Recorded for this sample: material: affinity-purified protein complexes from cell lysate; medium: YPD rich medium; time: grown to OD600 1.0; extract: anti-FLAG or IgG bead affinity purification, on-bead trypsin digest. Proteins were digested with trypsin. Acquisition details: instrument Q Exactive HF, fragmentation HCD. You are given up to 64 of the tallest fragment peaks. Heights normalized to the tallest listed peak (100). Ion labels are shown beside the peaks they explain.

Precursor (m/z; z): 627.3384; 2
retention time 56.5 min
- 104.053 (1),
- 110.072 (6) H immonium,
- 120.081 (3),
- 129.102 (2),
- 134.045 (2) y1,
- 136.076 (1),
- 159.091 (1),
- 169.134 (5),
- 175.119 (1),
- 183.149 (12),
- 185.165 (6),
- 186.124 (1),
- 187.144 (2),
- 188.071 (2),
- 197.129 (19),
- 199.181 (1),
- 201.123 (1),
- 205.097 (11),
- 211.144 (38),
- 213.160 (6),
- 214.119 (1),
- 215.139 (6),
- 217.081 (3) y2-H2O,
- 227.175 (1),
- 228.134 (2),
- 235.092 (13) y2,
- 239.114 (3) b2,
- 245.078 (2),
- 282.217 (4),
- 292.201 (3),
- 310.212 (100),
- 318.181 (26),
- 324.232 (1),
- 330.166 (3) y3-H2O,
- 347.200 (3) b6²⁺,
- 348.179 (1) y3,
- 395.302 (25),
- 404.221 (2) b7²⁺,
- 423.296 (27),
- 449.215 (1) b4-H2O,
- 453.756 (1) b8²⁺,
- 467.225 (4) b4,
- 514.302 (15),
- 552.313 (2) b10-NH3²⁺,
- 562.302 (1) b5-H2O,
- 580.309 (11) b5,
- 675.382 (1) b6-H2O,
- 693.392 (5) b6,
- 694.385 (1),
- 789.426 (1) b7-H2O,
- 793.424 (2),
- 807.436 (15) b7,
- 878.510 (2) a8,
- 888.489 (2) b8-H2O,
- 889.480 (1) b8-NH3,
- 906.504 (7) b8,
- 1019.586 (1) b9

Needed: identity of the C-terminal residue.
Aspartate, D.

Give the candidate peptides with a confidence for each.
#1 HTLDIINVLTD [99%]